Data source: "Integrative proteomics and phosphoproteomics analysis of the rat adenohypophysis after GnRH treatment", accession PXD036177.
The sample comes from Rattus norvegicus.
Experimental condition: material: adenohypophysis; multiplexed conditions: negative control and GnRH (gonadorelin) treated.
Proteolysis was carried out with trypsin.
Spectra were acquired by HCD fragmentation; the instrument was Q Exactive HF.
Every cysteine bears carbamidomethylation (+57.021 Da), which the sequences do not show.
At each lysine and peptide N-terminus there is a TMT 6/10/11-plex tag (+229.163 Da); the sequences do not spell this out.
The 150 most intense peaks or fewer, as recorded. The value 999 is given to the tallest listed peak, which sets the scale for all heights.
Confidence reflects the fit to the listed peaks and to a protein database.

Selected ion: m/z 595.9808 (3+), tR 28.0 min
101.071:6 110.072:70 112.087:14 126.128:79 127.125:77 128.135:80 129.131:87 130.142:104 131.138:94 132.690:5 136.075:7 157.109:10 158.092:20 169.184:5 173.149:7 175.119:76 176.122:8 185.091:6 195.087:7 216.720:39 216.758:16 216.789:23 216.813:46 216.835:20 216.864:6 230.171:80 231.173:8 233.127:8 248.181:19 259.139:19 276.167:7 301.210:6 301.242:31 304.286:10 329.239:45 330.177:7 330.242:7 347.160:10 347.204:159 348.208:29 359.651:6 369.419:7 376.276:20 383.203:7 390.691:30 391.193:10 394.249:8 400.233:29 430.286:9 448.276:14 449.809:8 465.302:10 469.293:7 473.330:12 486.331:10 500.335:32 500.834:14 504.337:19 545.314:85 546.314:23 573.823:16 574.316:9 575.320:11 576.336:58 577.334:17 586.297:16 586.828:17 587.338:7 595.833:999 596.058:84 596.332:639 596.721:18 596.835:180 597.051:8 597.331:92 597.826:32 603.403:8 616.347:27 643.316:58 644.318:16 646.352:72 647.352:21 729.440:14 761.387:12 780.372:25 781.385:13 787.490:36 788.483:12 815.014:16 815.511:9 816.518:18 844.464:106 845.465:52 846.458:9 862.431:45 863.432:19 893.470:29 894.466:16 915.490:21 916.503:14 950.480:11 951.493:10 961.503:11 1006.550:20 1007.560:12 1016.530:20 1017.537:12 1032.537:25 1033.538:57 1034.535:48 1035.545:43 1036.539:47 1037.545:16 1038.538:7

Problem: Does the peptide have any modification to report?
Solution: No reportable modification.

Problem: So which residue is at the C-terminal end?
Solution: Residue: arginine (R).

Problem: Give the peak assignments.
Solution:
y1	175.119
y4	400.233
y6	586.297
y7	643.316
y8	780.372
y8^2	390.691
y10	950.480
b1	301.210
b2	448.276
b3	576.336
b6	893.470
b7	1006.550
y1-H2O	157.109
y1-NH3	158.092
y4-NH3	383.203
Imm-Q	101.071
Imm-H	110.072
Imm-R-NH3	112.087
Imm-Y	136.075
tag ion	230.171
tag reporter	126.128
tag reporter	127.125
tag reporter	128.135
tag reporter	129.131
tag reporter	130.142
tag reporter	131.138
y1 isotope	176.122
tag ion isotope	231.173
y8^2 isotope	391.193
y7 isotope	644.318
b6 isotope	894.466
b7 isotope	1007.560

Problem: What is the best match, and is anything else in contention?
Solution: AFQPYGLHGGEPGAR
Reliability: 0.99